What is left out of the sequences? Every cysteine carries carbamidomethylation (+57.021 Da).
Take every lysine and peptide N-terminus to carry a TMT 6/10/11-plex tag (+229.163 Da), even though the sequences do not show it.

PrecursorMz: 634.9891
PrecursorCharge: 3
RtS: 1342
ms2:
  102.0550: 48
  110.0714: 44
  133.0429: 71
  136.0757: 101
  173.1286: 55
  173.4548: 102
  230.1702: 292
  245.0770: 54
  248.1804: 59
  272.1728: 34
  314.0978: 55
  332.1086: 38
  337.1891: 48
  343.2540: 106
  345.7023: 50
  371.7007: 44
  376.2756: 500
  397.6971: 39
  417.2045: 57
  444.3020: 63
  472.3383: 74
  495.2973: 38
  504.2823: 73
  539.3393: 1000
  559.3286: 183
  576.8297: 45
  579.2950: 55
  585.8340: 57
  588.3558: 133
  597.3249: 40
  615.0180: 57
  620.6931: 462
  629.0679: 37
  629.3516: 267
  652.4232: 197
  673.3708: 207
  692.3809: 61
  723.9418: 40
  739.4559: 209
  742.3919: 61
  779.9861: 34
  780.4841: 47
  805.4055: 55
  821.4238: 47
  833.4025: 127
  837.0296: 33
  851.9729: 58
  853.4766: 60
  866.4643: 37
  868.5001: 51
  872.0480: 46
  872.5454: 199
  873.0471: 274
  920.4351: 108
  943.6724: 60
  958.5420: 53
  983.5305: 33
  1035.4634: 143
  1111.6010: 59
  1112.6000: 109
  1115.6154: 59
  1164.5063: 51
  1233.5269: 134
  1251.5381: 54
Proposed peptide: LTN(deam)NCSDESLYK
Certainty: confident
Modifications: deamidation on N3
Elemental formula: C75[13C]8H133N17[15N]2O29S
Calculated monoisotopic mass: 1901.9446 Da
Bond coverage: 11 of 11
Protein match: Sperm-associated microtubule inner protein 10 (SPMIP10, Q6ZNM6)
Location: 14-25
Observed mass: 1901.945 Da
Residues the ladder does not order: none
Annotation:
539.3393: y2
376.2756: y1
230.1702: intact tag
739.4559: y4
673.3708: b4
652.4232: y3
559.3286: b3
1035.4634: b7
1233.5269: b9-H2O
833.4025: b5
920.4351: b6
343.2540: b1
136.0757: imm(Y)
133.0429: imm(C(cam))
444.3020: b2
805.4055: a5
314.0978: internal-SDE-H2O
245.0770: internal-DE
1251.5381: b9
868.5001: y5
1164.5063: b8
102.0550: imm(E)
332.1086: internal-SDE
983.5305: y6

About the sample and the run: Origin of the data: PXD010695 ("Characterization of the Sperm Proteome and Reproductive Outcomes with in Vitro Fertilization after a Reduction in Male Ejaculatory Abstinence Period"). Sampled organism(s): Homo sapiens. Peptides were produced with trypsin as the protease. Spectra were acquired by HCD fragmentation; the instrument was Orbitrap Fusion.